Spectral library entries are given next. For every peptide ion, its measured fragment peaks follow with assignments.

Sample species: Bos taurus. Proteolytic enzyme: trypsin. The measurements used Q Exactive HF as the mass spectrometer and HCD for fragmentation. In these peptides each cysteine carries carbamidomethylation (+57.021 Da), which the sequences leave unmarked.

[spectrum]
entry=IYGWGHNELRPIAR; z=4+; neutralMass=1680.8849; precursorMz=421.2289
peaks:
[143.082,267];[145.097,93];[147.113,338];[155.081,64];[155.118,75]
[158.093,88] y1-NH3;[159.077,57];[159.091,402] immonium W;[170.061,39];[173.128,999]
[175.119,401] y1;[183.113,51];[183.149,45];[187.085,41];[191.084,108]
[195.088,55];[199.181,118];[201.123,189];[207.113,36];[212.103,109]
[213.086,45];[216.113,207];[219.079,47];[225.627,35];[230.112,64]
[235.108,69];[235.144,59];[240.097,148];[241.082,48];[244.108,116]
[249.159,191] a2;[260.197,224];[263.139,47];[270.109,43];[288.202,159]
[304.129,257];[322.187,66];[326.169,51];[331.234,158];[334.174,107] b3
[353.184,58];[354.166,104];[359.240,641] y3;[363.243,51] y6^2;[371.154,59]
[398.189,52];[401.214,84];[412.753,340];[419.264,42];[424.218,46]
[442.229,164];[447.262,51];[450.252,46];[452.212,48];[456.293,113] y4
[467.250,42];[470.224,59];[472.325,446];[473.335,40];[484.787,70] y8^2
[491.805,46];[494.296,340];[508.284,75];[523.283,45];[531.795,123]
[537.301,55];[541.293,64];[569.293,104];[571.273,85];[581.825,263] y10^2
[585.407,357];[593.368,358];[595.313,43];[605.329,56];[623.337,161]
[652.338,61];[666.354,66] y11-NH3^2;[670.332,65];[675.377,47];[691.261,105]
[703.375,56] y12^2;[714.450,62];[727.464,83];[754.382,42];[797.040,51]
[803.387,58];[807.461,87];[855.405,45];[1417.006,45];[1547.005,41]
Confidence: 0.98

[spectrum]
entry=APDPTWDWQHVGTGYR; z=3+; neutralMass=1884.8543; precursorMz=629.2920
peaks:
[141.102,464] a2;[147.112,219];[159.092,341] immonium W;[169.097,170] b2;[171.113,150]
[173.128,114];[175.119,297] y1;[181.096,86];[185.092,388];[185.165,100]
[187.145,112];[197.128,110];[199.108,216];[199.180,268];[207.112,282]
[212.720,76];[213.087,999];[215.140,96];[223.108,115];[227.102,146]
[227.175,101];[235.108,134];[235.144,82];[240.463,78];[244.164,91]
[249.160,710];[250.119,238];[271.139,181];[277.125,97];[277.154,523]
[278.112,116];[284.125,274] b3;[288.203,852];[301.824,93];[304.117,547]
[314.135,139] int DPT;[335.136,91];[350.134,239];[356.230,132];[395.205,112] y3
[408.198,90];[500.214,121] int DPTW;[502.272,92];[504.276,113];[547.284,83]
[553.273,803] y5;[597.336,820];[598.340,849];[652.342,389] y6;[692.416,153]
[697.345,109];[710.425,102];[711.427,177];[753.343,99] y12^2;[787.442,88]
[789.402,468] y7;[795.431,139];[801.876,259] y13^2;[810.424,91];[824.451,105]
[825.458,224];[881.481,241];[882.495,411];[907.905,81] y15^2;[917.454,198] y8
[932.531,125];[980.540,254];[981.552,380];[1023.507,155];[1031.581,114]
[1042.784,80];[1103.530,110] y9;[1218.553,115] y10
Confidence: 0.99